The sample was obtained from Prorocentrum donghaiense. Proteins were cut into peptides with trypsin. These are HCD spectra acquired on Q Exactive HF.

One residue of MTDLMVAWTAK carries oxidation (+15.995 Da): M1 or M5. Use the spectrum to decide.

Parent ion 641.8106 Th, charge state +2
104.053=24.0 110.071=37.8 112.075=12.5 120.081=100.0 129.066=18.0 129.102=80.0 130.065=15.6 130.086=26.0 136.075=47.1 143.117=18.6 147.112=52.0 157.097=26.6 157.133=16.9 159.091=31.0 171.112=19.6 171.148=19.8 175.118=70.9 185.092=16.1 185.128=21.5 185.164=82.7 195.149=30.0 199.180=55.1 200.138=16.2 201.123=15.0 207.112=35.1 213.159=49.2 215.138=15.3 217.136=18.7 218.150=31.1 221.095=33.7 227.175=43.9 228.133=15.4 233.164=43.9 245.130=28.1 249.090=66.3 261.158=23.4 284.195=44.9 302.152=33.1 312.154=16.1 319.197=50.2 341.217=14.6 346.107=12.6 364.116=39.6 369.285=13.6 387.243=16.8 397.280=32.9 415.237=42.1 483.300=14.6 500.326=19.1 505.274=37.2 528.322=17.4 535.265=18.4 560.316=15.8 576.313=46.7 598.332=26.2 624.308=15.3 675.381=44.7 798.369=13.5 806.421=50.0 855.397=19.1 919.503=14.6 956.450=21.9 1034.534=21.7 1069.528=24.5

With the modification on M1 there is a fit to b2 at 249.090, b3 at 364.116 and y7 at 806.421; with it on M5 there is not. M1 bears the modification, and the peptide is M[Oxidation]TDLMVAWTAK.

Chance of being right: 0.99
Peak labels:
m/z 104.053: Imm-M
m/z 129.102: y1-H2O
m/z 130.086: y1-NH3
m/z 147.112: y1
m/z 159.091: Imm-W
m/z 185.092: b2-CH4SO
m/z 200.138: y2-H2O
m/z 201.123: y2-NH3
m/z 218.150: y2
m/z 221.095: a2
m/z 249.090: b2
m/z 302.152: internal MVA
m/z 319.197: y3
m/z 346.107: b3-H2O
m/z 364.116: b3
m/z 415.237: internal LMVA
m/z 505.274: y4
m/z 576.313: y5
m/z 675.381: y6
m/z 806.421: y7
m/z 919.503: y8
m/z 1034.534: y9